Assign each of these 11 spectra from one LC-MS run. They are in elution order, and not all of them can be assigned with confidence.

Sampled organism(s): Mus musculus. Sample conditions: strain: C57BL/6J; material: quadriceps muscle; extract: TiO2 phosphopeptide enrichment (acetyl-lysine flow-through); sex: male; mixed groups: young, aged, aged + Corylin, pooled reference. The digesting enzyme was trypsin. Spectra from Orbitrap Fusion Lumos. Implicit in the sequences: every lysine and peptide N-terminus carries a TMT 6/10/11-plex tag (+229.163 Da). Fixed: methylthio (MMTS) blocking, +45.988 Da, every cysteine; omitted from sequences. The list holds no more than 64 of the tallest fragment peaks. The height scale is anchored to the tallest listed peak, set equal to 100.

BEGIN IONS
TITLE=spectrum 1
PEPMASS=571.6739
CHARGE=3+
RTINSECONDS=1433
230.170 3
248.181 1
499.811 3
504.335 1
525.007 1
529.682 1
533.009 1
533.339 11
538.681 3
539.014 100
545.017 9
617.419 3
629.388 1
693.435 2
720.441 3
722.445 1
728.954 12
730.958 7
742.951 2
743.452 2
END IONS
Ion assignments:
y3 +GAK 504.335
y4 +I 617.419
b5-H3PO4++ 499.811
precursor-H3PO4+++ 539.014
whole tag 230.170
ID: AKS(ph)RDIGAK (highly likely)
Mods: phosphorylation on S3

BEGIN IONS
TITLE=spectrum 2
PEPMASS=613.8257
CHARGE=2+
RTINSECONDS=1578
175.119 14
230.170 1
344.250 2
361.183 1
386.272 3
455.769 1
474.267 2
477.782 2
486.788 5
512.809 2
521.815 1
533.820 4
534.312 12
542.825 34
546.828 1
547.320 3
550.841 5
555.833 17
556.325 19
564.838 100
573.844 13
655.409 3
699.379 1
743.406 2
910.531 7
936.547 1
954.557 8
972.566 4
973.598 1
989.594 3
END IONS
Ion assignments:
y1 +R 175.119
y3 +AD 361.183
y4 +I 474.267
b1 +R 386.272
y7-H3PO4 743.406
b4-H3PO4 655.409
b7-H3PO4 954.557
b7-H3PO4++ 477.782
precursor-H3PO4++ 564.838
whole tag 230.170
ID: RVTS(ph)IADR (more likely than not) or RVT(ph)SIADR (less likely)

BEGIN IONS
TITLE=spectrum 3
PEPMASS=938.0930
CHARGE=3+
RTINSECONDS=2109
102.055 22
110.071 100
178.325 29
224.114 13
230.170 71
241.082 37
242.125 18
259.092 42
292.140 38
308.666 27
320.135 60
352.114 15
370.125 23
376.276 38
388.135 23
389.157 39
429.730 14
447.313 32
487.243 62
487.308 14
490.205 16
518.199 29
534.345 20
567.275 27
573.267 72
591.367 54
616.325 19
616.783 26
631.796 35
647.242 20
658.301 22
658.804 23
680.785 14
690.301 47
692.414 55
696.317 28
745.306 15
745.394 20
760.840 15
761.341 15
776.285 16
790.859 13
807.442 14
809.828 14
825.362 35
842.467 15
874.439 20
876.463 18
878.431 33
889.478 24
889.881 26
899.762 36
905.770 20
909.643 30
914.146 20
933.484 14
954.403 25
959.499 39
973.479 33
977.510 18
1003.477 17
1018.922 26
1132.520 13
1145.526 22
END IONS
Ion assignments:
y1 +K 376.276
y2 +A 447.313
y3 +S 534.345
y4 +G 591.367
y5 +T 692.414
y6 +D 807.442
y13++ 790.859
b3 +RDD 616.325
b3++ 308.666
b5++ +IE 429.730
b6 +D 973.479
b6++ 487.243
b8 +GD 1145.526
b8++ 573.267
b9++ +S 616.783
b10++ +M(ox) 690.301
y7-H3PO4 876.463
y8-H3PO4 977.510
b13-NH3++ 825.362
Imm-E 102.055
whole tag 230.170
ID: RDDIEDGDSM(ox)ISSATS(ph)DTGSAK (highly likely) or RDDIEDGDSM(ox)ISSAT(ph)SDTGSAK (less likely)
Mods: oxidation on M10 and phosphorylation on S16

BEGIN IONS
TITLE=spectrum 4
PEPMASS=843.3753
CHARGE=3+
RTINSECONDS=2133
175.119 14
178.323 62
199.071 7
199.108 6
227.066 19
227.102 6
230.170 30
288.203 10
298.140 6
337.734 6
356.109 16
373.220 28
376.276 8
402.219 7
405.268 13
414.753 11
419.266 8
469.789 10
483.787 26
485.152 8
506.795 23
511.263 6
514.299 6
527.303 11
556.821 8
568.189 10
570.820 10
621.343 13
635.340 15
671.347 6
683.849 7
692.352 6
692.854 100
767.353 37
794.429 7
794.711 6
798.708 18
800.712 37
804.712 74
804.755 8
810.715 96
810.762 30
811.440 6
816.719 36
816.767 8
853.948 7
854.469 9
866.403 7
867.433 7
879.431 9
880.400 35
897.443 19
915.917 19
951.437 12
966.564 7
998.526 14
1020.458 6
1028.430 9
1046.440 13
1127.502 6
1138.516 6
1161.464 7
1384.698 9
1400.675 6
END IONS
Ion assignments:
y1 +R 175.119
y3 +PT 373.220
b2++ +KS 337.734
b3++ +Y 419.266
b4 +E 966.564
b4++ 483.787
b5++ +S 527.303
b6++ +S 570.820
b7++ +E 635.340
b8 +D 1384.698
b8++ 692.854
b9++ +C 767.353
b11++ +PE 880.400
b12++ +A 915.917
b13++ +A 951.437
y7-H3PO4 671.347
y9-H3PO4 897.443
y10-H3PO4 1046.440
y11-H3PO4 1161.464
b8-H2O++ 683.849
precursor-H3PO4+++ 810.715
int(PT) 199.108
int(PE) 227.102
int(PEA) 298.140
whole tag 230.170
ID: KSYESSEDCPEAASS(ph)PTR (highly likely) or KSYESSEDCPEAAS(ph)SPTR (less likely)
Mods: phosphorylation on S15

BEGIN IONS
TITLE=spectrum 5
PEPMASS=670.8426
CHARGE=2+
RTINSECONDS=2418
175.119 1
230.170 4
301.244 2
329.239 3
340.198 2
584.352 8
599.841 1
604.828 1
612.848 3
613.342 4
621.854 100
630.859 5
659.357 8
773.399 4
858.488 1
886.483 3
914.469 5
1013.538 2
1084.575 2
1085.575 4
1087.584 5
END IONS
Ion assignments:
y1 +R 175.119
b1 +V 329.239
b4 +TND 659.357
b5 +N 773.399
b6 +L 886.483
y5-H3PO4 584.352
y8-H3PO4 914.469
a1 301.244
a6 858.488
precursor-H3PO4++ 621.854
whole tag 230.170
ID: VTNDNLLS(ph)R (almost certain)
Mods: phosphorylation on S8

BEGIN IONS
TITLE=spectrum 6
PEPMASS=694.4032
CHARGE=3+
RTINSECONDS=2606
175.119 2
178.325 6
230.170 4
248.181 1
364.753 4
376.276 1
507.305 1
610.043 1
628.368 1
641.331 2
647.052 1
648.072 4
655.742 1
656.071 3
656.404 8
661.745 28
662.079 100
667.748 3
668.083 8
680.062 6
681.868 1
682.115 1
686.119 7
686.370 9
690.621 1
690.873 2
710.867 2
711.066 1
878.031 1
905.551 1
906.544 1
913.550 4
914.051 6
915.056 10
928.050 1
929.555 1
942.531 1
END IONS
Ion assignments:
y1 +R 175.119
y4++ +VPK 364.753
b5-H3PO4++ 507.305
b7-H3PO4++ 628.368
precursor-H3PO4+++ 661.745
whole tag 230.170
ID: EEKVS(ph)IEVPKR (highly likely)
Mods: phosphorylation on S5

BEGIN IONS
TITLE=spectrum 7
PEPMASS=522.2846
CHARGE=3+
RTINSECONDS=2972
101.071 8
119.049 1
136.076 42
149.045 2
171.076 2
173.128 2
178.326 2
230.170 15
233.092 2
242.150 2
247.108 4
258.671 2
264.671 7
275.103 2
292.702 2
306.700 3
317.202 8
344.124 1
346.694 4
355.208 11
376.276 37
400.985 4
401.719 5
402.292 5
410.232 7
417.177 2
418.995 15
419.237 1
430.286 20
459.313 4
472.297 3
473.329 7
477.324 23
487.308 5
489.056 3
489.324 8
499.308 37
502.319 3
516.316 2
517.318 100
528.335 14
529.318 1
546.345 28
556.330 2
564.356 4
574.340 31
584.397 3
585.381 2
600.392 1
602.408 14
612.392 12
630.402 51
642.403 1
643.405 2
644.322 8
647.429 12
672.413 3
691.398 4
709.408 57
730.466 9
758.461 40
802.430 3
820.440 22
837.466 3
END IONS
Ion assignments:
y1 +K 376.276
y2 +T 477.324
y3 +S(ph) 644.322
b1 +S 317.202
b2 +L 430.286
b3 +S 517.318
b4 +L 630.402
b5 +Q 758.461
y2-H2O 459.313
y3-H3PO4 546.345
y4-H3PO4 709.408
y4-H3PO4++ 355.208
y5-H3PO4 837.466
y5-H3PO4++ 419.237
b3-H2O 499.308
b4-H2O 612.392
a2 402.292
a3 489.324
a4 602.408
a5 730.466
int(LQ) 242.150
Imm-Q 101.071
Imm-Y 136.076
whole tag 230.170
ID: SLSLQYS(ph)TK (almost certain)
Mods: phosphorylation on S7

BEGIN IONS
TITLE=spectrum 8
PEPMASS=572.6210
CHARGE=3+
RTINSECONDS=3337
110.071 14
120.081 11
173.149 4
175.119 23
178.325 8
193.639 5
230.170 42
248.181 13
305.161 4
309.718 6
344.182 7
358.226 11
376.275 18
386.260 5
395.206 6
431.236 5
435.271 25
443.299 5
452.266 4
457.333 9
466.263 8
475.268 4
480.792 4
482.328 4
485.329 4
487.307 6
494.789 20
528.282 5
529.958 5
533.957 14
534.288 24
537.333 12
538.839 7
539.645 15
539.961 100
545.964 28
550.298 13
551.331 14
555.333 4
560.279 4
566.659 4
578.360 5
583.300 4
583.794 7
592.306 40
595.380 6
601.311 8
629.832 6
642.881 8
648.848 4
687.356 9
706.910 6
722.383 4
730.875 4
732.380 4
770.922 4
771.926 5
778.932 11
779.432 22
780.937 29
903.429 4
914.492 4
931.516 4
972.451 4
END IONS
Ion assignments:
y1 +R 175.119
y3 +IF 435.271
y4 +D 550.298
y5 +H 687.356
y5++ 344.182
y7 +SE 903.429
b1++ +R 193.639
y2-NH3 305.161
y8-H3PO4 972.451
b2-NH3 482.328
b4-H3PO4++ 358.226
b6-H3PO4 931.516
b6-H3PO4++ 466.263
b8-H3PO4++ 592.306
b9-H3PO4++ 648.848
b10-H3PO4++ 722.383
precursor-H3PO4+++ 539.961
Imm-H 110.071
Imm-F 120.081
whole tag 230.170
ID: RIFS(ph)SEHDIFR (almost certain)
Mods: phosphorylation on S4

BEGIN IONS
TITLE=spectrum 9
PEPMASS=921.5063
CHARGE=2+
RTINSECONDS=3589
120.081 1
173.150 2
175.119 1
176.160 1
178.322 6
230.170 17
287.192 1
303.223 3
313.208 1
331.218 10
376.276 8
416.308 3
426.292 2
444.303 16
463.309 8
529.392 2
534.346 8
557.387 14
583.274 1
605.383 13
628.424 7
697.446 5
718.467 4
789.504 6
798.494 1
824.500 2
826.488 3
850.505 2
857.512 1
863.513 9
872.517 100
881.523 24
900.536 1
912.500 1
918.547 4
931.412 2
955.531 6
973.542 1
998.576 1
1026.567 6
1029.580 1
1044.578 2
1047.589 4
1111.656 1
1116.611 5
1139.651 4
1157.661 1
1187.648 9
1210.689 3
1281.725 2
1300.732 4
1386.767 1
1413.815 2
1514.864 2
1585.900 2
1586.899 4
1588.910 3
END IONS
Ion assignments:
y1 +K 376.276
y2 +S 463.309
y3 +A 534.346
y4 +A 605.383
y5 +I 718.467
y6 +A 789.504
y7 +E 918.547
y8 +E 1047.589
b1 +T 331.218
b2 +L 444.303
b3 +L 557.387
b4 +A 628.424
y7-H2O 900.536
y8-H2O 1029.580
y9-H3PO4 1116.611
y10-H3PO4 1187.648
y11-H3PO4 1300.732
y12-H3PO4 1413.815
b2-H2O 426.292
b5-H3PO4 697.446
b6-H3PO4 826.488
b7-H3PO4 955.531
b8-H3PO4 1026.567
b9-H3PO4 1139.651
b10-H3PO4 1210.689
b11-H3PO4 1281.725
a1 303.223
a2 416.308
a3 529.392
precursor-H3PO4++ 872.517
precursor-H2O++ 912.500
whole tag 230.170
ID: TLLAS(ph)EEAIAASK (almost certain)
Mods: phosphorylation on S5

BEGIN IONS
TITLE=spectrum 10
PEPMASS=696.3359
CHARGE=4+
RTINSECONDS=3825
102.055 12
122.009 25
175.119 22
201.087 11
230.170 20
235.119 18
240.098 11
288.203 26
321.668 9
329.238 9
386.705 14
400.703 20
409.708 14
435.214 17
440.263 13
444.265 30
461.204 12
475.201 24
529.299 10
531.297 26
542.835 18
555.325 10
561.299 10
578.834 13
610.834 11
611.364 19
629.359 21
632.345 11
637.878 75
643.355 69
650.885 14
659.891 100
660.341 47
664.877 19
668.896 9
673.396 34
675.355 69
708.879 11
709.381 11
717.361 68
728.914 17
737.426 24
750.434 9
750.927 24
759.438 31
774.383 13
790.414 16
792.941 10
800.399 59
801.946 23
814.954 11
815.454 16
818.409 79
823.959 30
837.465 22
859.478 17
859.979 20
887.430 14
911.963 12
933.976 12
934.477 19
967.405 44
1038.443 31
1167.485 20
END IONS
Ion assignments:
y1 +R 175.119
y2 +I 288.203
y11++ 708.879
b1 +V 329.238
b2 +D 444.265
b3 +S 531.297
b4 +E 660.341
b5 +G 717.361
b6 +T 818.409
b7 +C 967.405
b8 +A 1038.443
b9 +E 1167.485
y5-H3PO4 555.325
y9-H3PO4++ 542.835
y10-H3PO4++ 611.364
y11-H3PO4++ 659.891
y13-H3PO4++ 759.438
y14-H3PO4++ 823.959
y15-H3PO4++ 859.478
y16-H3PO4++ 933.976
b6-H2O 800.399
a4 632.345
a6 790.414
int(AE) 201.087
int(PH) 235.119
Imm-E 102.055
whole tag 230.170
y11++ 13C 709.381
y15-H3PO4++ 13C 859.979
y16-H3PO4++ 13C 934.477
ID: VDSEGTCAEQAPHFLLRPTS(ph)IR (more likely than not) or VDSEGTCAEQAPHFLLRPT(ph)SIR (less likely)

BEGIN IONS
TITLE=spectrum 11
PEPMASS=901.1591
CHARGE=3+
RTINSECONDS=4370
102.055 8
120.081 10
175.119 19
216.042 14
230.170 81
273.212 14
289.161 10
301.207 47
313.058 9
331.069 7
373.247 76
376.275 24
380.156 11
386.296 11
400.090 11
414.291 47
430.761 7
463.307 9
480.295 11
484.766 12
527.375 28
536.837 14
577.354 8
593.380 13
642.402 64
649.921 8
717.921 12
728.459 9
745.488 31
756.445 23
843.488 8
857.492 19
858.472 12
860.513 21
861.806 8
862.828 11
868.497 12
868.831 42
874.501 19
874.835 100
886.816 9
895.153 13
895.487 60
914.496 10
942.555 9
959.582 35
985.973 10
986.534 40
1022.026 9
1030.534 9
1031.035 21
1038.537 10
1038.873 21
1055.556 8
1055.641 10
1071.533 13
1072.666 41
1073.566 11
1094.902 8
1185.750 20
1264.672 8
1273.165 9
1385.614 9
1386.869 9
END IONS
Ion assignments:
y1 +R 175.119
y2 +N 289.161
y4 +KV 745.488
y4++ 373.247
y5 +D 860.513
y5++ 430.761
y6 +V 959.582
y6++ 480.295
y7 +I 1072.666
y7++ 536.837
y8 +L 1185.750
y8++ 593.380
y9++ +L 649.921
y12++ +SY(ph)S 858.472
y15++ +NTE 1030.534
b1 +A 301.207
b2 +I 414.291
b3 +I 527.375
b4 +D 642.402
b5 +N 756.445
b6 +T 857.492
b7 +E 986.534
b8 +S 1073.566
y4-NH3 728.459
y5-NH3 843.488
y6-NH3 942.555
y7-NH3 1055.641
y15-NH3++ 1022.026
b8-H2O 1055.556
b10-H2O 1385.614
a1 273.212
a2 386.296
precursor-H3PO4+++ 868.497
precursor-H2O+++ 895.153
precursor-NH3+++ 895.487
int(SY(ph)-H2O) 313.058
int(SY(ph)) 331.069
Imm-E 102.055
Imm-Y(ph) 216.042
whole tag 230.170
y15++ 13C 1031.035
ID: AIIDNTESY(ph)SLLIVDKVNR (highly likely) or AIIDNTESYS(ph)LLIVDKVNR (less likely)
Mods: phosphorylation on Y9